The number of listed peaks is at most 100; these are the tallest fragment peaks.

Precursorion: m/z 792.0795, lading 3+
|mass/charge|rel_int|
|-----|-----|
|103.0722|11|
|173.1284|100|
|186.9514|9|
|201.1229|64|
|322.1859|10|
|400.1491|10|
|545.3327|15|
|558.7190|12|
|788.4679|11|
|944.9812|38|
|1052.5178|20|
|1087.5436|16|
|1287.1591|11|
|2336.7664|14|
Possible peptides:
#1 SLADVESQVSAQNKEKDTVLGR, 60%
#2 other, 40%
Annotated peaks:
- 545.3327: y5
- 788.4679: y7
- 944.9812: y17^2+
- 201.1229: b2
- 1087.5436: b11
- 173.1284: a2

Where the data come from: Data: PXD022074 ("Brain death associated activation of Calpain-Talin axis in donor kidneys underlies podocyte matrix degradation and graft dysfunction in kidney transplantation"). The biological source of the sample is Homo sapiens. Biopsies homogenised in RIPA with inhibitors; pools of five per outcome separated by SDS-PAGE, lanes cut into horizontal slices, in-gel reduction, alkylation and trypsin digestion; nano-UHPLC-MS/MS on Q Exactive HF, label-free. Conditions of this sample: run type: fraction series; material: kidney cortex biopsy, pooled; fraction: gel slice 03. Proteolytic enzyme: trypsin. Which instrument? Q Exactive HF.